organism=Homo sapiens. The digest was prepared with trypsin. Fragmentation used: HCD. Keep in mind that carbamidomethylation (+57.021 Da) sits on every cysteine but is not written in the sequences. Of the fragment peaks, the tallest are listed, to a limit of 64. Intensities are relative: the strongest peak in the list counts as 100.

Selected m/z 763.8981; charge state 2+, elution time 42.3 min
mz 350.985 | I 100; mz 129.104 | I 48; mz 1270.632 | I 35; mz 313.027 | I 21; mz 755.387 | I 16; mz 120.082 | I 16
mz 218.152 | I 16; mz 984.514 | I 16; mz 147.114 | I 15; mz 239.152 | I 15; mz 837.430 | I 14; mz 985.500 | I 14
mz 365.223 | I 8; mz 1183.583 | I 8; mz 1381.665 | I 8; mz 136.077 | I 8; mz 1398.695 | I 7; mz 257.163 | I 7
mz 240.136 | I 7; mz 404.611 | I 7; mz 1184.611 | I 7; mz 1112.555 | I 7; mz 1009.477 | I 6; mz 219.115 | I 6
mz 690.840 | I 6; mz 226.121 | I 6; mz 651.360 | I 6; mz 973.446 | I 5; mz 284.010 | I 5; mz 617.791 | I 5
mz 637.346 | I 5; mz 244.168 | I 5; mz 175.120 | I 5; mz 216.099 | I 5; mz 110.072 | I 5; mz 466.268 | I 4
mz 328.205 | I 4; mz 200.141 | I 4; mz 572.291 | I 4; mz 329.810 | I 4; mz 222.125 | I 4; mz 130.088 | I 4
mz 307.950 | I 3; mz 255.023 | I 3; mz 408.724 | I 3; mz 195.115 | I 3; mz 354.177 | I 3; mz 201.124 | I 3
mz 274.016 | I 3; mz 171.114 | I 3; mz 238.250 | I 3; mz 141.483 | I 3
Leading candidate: KQSAQFWNATFAK
Match probability: 99%
PTMs: none
Formula: C71H103N19O19
Mass error: +9.1 ppm
Explained intensity: 52%
Taxon: Homo sapiens
Measured neutral mass: 1525.782 Da
Residues the ladder does not order: N8-A9
Peak annotations:
mz,ion
120.082,immonium F
129.104,y1-H2O
130.088,y1-NH3
147.114,y1
200.141,y2-H2O
201.124,y2-NH3
218.152,y2
239.152,b2-H2O
240.136,b2-NH3
257.163,b2
365.223,y3
466.268,y4
651.360,y6
690.840,b12^2
755.387,precursor-NH3^2
837.430,y7
973.446,b8-NH3
984.514,y8
1112.555,y9
1183.583,y10
1270.632,y11
1381.665,y12-NH3
1398.695,y12